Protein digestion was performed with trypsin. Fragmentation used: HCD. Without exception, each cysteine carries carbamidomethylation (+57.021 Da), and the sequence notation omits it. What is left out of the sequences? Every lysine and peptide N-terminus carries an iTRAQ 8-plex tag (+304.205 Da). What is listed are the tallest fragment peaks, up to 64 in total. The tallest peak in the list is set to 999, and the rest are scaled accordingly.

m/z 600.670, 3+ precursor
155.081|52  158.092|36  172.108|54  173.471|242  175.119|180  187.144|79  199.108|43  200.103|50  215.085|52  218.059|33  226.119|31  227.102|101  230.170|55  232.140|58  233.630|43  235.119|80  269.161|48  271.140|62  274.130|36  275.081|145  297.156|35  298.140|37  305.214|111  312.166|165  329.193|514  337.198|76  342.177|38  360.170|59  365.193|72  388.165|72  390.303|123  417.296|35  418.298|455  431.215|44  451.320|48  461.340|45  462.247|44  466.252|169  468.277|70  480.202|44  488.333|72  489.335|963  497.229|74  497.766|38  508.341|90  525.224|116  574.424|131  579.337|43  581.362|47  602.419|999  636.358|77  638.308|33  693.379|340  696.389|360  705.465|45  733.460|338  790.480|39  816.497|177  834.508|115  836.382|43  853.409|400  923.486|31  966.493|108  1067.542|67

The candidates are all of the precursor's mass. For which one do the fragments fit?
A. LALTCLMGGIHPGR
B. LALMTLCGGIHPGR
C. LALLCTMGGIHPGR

B, which is LALMTLCGGIHPGR. The matched b and y ions number 11 for A, 16 for B and 11 for C.

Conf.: 0.99
Peak identities: 155.081 [internal-PG]; 158.092 [y1-NH3]; 175.119 [y1]; 218.059 [internal-CG]; 232.140 [y2]; 233.630 [y4++]; 235.119 [internal-HP]; 275.081 [internal-CGG]; 305.214 [tag ion]; 312.166 [y3-NH3]; 329.193 [y3]; 365.193 [internal-GGIH]; 388.165 [internal-LCGG]; 390.303 [a1]; 418.298 [b1]; 461.340 [a2]; 466.252 [y4]; 489.335 [b2]; 574.424 [a3]; 579.337 [y5]; 602.419 [b3]; 636.358 [y6]; 693.379 [y7]; 705.465 [a4]; 733.460 [b4]; 816.497 [b5-H2O]; 834.508 [b5]; 836.382 [y8-NH3]; 853.409 [y8]; 966.493 [y9]; 1067.542 [y10]